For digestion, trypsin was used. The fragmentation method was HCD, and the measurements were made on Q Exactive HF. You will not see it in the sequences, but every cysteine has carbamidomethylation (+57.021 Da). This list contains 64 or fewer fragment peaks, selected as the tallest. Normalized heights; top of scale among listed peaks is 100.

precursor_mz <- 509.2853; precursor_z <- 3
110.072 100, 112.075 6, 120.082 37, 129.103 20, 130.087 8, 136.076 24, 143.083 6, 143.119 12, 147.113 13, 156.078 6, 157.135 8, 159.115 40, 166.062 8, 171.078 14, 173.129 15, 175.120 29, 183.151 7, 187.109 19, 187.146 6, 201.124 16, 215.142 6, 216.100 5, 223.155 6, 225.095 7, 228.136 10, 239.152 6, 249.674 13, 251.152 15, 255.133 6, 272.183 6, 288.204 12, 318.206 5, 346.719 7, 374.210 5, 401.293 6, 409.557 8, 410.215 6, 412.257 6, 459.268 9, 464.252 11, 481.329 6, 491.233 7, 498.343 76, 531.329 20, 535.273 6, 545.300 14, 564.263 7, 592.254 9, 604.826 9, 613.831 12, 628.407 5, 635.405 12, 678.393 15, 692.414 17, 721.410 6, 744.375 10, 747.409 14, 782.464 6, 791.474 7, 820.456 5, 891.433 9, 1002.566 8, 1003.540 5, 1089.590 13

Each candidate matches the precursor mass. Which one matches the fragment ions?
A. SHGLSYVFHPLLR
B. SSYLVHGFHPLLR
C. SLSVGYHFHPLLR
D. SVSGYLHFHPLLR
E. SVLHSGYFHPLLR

Best fit: E
The b and y ions that match come to 11 for A, 10 for B, 11 for C, 11 for D and 15 for E.

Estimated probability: 99%
Identified fragments:
110.072: immonium H
498.343: y4+
159.115: a2+
120.082: immonium F
175.120: y1+
136.076: immonium Y
187.109: b2+
251.152: int(LH)
545.300: y9++
1089.590: y9+
249.674: y4++
635.405: y5+
288.204: y2+
613.831: y10++
744.375: b7+
604.826: y10-H2O++
891.433: b8+
1002.566: y8+
409.557: y10+++
223.155: int(LH-CO)
401.293: y3+
782.464: y6+
318.206: y5++